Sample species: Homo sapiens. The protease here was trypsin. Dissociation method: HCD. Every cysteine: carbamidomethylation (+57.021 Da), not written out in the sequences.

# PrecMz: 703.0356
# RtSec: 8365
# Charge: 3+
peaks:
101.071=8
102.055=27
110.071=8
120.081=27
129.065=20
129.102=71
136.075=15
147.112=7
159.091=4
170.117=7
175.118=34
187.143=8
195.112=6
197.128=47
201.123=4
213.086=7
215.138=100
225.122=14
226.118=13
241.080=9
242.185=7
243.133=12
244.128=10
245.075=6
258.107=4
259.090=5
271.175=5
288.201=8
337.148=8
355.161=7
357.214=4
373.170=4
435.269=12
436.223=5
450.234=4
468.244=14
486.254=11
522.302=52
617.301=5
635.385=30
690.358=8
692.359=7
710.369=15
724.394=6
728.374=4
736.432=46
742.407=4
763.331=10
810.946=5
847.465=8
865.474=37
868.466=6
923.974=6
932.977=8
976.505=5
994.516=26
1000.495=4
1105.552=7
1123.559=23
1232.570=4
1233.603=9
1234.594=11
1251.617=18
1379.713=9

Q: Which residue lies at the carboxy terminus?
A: Residue: arginine (R).

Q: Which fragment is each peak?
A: 101.071 is imm. Q; 102.055 is a(1); 120.081 is imm. F; 175.118 is y(1); 201.123 is int LS; 215.138 is a(2); 225.122 is b(2)-H2O; 241.080 is int EE-H2O; 242.185 is int KL; 243.133 is b(2); 244.128 is int DK; 245.075 is int ED; 258.107 is int QE; 259.090 is int EE; 271.175 is y(2)-NH3; 288.201 is y(2); 355.161 is int EDK-H2O; 357.214 is int DKL; 373.170 is int EDK; 435.269 is y(3); 486.254 is int IEDK; 522.302 is y(4); 617.301 is y(10)-H2O++; 635.385 is y(5); 690.358 is y(11)++; 710.369 is b(6)-H2O; 728.374 is b(6); 736.432 is y(6); 810.946 is y(13)++; 847.465 is y(7)-H2O; 865.474 is y(7); 868.466 is y(14)++; 923.974 is y(15)-H2O++; 932.977 is y(15)++; 976.505 is y(8)-H2O; 994.516 is y(8); 1105.552 is y(9)-H2O; 1123.559 is y(9); 1233.603 is y(10)-H2O; 1234.594 is y(10)-NH3; 1251.617 is y(10); 1379.713 is y(11)

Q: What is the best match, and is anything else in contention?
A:
  EIEDKLKQEEETLSFIR - very high, 99%

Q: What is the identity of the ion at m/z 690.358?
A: The ion y(11)++ gives the peak at m/z 690.358; it corresponds to the last 11 residues (KQEEETLSFIR), charge 2+.

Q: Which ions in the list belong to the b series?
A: b2 and b6.